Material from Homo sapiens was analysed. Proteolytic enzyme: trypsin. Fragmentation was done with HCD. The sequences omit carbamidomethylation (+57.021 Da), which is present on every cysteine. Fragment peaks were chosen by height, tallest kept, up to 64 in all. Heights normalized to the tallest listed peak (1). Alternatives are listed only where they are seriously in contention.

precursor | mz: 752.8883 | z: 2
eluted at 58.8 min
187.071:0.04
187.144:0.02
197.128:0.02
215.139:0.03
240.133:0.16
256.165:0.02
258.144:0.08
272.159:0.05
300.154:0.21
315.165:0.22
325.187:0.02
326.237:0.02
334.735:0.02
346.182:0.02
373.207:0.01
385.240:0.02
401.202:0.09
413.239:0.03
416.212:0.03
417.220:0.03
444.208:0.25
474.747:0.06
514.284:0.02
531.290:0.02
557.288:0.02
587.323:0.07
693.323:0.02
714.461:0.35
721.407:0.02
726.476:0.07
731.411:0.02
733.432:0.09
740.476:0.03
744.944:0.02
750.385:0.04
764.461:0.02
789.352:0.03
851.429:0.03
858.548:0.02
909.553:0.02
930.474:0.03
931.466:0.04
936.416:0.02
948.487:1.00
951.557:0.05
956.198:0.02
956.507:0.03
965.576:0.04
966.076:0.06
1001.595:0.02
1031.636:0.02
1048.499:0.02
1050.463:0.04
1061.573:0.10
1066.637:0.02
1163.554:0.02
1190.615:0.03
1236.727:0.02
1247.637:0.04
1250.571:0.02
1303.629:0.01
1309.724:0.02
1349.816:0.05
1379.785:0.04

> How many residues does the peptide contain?
Peptide length = 14 residues.

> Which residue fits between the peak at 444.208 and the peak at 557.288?
Gap: 113.080 | Match: leucine or isoleucine (L/I) | Residue mass: 113.084

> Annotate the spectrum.
346.182 y_3; 417.220 y_4; 587.323 y_6; 750.385 y_7; 851.429 y_8; 948.487 y_9; 474.747 y_9++; 1061.573 y_10; 531.290 y_10++; 1190.615 y_11; 1247.637 y_12; 258.144 b_2; 315.165 b_3; 444.208 b_4; 557.288 b_5; 930.474 y_9-H2O; 931.466 y_9-NH3; 240.133 b_2-H2O; 416.212 a_4; 187.071 internal GE; 300.154 internal LGE; 413.239 internal LGEI

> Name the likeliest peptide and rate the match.
- (carb)-TLGEIPTYGLAGNR: 0.99

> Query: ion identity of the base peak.
Ion y_9 is the peak at m/z 948.487: the last 9 residues (PTYGLAGNR), charge 1+.